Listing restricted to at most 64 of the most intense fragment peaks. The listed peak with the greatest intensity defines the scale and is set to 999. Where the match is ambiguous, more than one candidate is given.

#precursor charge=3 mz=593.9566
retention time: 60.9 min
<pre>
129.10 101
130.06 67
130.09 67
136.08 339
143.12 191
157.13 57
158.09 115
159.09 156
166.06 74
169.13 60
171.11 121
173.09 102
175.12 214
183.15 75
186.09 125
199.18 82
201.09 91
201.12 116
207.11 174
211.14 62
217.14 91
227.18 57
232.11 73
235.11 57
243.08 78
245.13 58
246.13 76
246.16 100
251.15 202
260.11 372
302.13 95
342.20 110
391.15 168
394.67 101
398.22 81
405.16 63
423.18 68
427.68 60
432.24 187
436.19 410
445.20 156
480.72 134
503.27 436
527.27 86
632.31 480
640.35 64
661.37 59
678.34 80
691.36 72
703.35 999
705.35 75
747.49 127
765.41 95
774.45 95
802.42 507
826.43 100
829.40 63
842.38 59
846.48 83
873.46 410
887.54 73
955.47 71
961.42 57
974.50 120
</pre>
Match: VC[+57.0215]MLSNTTAVAEAWAR
Match probability: 0.99
Elemental formula: C75H122N22O24S2 | Precursor mass error: +2.0 ppm | Explained intensity: 56% | Backbone bonds with an ion: 11 of 15 | From protein: Tubulin alpha-1C chain (TUBA1C, Q9BQE3) | Residues: 375-390 | Organism: Homo sapiens | Neutral mass: 1778.848 Da
Ions assigned:
* 703.35 = y6
* 802.42 = y7
* 632.31 = y5
* 503.27 = y4
* 873.46 = y8
* 260.11 = b2
* 175.12 = y1
* 143.12 = int. AV-CO
* 432.24 = y3
* 391.15 = b3
* 159.09 = W immonium
* 171.11 = int. AV
* 974.50 = y9
* 201.12 = int. LS
* 158.09 = y1-NH3
* 173.09 = int. TA
* 246.16 = y2
* 217.14 = int. ML-CO
* 201.09 = int. AE
* 232.11 = a2
* 405.16 = int. C[+57.0215]ML
* 245.13 = int. ML
* 961.42 = b9-NH3

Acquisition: The biological source of the sample is Homo sapiens. Recorded for this sample: strain: HCA2-hTert; material: primary fibroblasts; genotype: ATG5 knockout; treatment: heavy SILAC labeling (13C6 Arg, 13C6 Lys); time: 4 days of labeling; medium: SILAC MEM with 15% dialyzed FBS; setting: confluent quiescent culture; fraction: 7. Fragmentation mode: HCD.